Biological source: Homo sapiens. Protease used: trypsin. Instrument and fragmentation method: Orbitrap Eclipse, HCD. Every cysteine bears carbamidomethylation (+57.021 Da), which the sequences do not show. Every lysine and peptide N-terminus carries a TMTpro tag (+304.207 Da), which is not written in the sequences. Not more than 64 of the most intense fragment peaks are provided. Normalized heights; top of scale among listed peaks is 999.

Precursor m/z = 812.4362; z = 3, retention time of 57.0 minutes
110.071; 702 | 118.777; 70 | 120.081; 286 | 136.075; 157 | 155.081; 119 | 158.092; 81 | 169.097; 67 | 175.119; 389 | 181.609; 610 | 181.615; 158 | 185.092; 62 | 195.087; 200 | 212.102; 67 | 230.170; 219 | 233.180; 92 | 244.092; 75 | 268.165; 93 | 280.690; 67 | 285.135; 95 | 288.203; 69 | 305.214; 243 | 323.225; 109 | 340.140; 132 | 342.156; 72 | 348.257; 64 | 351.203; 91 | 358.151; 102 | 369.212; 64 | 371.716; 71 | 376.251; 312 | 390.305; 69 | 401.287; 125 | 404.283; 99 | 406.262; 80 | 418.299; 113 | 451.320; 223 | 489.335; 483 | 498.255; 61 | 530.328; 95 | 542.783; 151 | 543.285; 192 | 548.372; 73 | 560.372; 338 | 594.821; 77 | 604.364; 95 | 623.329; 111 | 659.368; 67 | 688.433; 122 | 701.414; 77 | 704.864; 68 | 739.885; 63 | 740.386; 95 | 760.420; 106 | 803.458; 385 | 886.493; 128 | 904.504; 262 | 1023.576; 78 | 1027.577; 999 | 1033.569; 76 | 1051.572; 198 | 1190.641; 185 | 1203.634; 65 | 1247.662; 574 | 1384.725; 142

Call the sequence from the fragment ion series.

Given a precursor m/z of 812.4362 and a charge of 3+, the neutral mass equals 2434.287 Da.

For the y series, read from the C-terminus and start from water plus a proton (19.018):
y1 175.119: +156.101 = R
y2 288.203: +113.084 = L/I
y3 401.287: +113.084 = L/I
y4 530.328: +129.041 = E
y5 659.368: +129.040 = E
y6 760.420: +101.052 = T
y(n) 1027.577: +267.157 = a stretch of undetermined residues
y(n) 1190.641: +163.064 = Y
y(n) 1247.662: +57.021 = G
y(n) 1384.725: +137.063 = H
Remaining mass between the last y ion and MH+: 1050.57 = a stretch of undetermined residues

b ions: N-terminus first, starting mass one proton (1.007):
b1 376.251: +375.244 = A with the terminal +304.21
b2 489.335: +113.084 = L/I
b3 560.372: +71.037 = A
b4 688.433: +128.061 = Q
b5 803.458: +115.025 = D
b6 904.504: +101.046 = T
b7 1051.572: +147.068 = F

That gives ALAQDTFHGY(267.157 Da)TEELLR; these steps do not settle the rest. L is written for L/I.

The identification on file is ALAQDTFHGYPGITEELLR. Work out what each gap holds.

Gap 267.157 -> PGI (267.158)
Its calculated mass is 2434.282 Da, and the precursor gives 2434.287.

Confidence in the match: very strong, 99%
Identified fragments:
mz,ion
110.07,imm. H
120.08,imm. F
136.08,imm. Y
155.08,PG internal
158.09,y1-NH3
175.12,y1
195.09,HG internal
244.09,QD internal
268.17,PGI internal
285.14,FH internal
288.20,y2
305.21,cleaved tag
342.16,FHG internal
348.26,a1
358.15,HGY internal
369.21,PGIT internal
376.25,b1
401.29,y3
489.34,b2
498.26,PGITE internal
530.33,y4
560.37,b3
594.82,b8²⁺
623.33,b9²⁺
659.37,y5
688.43,b4
704.86,b10²⁺
760.42,y6
803.46,b5
886.49,b6-H2O
904.50,b6
1023.58,a7
1027.58,y9
1033.57,b7-H2O
1051.57,b7
1190.64,y10
1247.66,y11
1384.73,y12